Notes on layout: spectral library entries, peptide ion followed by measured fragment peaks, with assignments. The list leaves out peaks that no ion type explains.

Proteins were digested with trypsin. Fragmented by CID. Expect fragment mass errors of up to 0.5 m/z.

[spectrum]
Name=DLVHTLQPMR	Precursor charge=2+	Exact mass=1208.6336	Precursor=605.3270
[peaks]
(201.1, 8) = a2
(229.1, 9) = b2
(403.2, 36) = y3
(432.9, 71) = y7-H2O 2+
(441.9, 54) = y7 2+
(465.4, 11) = b4
(482.3, 22) = y8-H2O 2+
(491.5, 14) = y8 2+
(531.3, 22) = y4
(538.9, 6) = y9-H2O 2+
(548.0, 16) = y9 2+
(566.4, 20) = b5
(596.5, 100) = prec-H2O 2+
(644.4, 38) = y5
(645.6, 6) = y5 M+1
(661.5, 9) = b6-H2O
(679.3, 10) = b6
(745.4, 54) = y6
(746.6, 11) = y6 M+1
(789.4, 5) = b7-H2O
(807.4, 19) = b7
(808.2, 8) = b7 M+1
(864.6, 7) = y7-H2O
(882.5, 36) = y7
(883.6, 13) = y7 M+1
(981.4, 6) = y8
P(correct): 0.99

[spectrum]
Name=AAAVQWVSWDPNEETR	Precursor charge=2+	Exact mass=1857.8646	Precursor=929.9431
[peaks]
(627.2, 8) = b6
(648.4, 9) = y5
(709.4, 12) = b7-NH3
(726.3, 28) = b7
(727.3, 9) = b7 M+1
(745.5, 58) = y6
(746.4, 12) = y6 M+1
(860.7, 71) = y7
(894.4, 16) = y15 2+
(1046.6, 36) = y8
(1114.4, 24) = b10
(1133.5, 100) = y9
(1134.6, 14) = y9 M+1
(1215.6, 11) = y10-NH3
(1232.7, 14) = y10
(1418.7, 20) = y11
(1419.6, 9) = y11 M+1
(1454.5, 14) = b13
P(correct): 0.99

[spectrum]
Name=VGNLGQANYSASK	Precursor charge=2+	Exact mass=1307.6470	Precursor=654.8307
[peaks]
(234.2, 4) = y2
(271.1, 8) = b3
(356.1, 12) = a4
(384.3, 11) = b4
(392.2, 12) = y4
(552.4, 10) = b6-NH3
(555.4, 4) = y5
(605.4, 8) = y12 2+
(623.3, 8) = b7-NH3
(624.2, 4) = b7-NH3 M+1
(640.5, 4) = b7
(645.7, 8) = prec-H2O 2+
(669.5, 14) = y6
(740.4, 32) = y7
(868.3, 15) = y8
(900.4, 5) = b9-NH3
(925.5, 100) = y9
(1038.4, 16) = y10
(1075.4, 6) = b11
P(correct): 0.99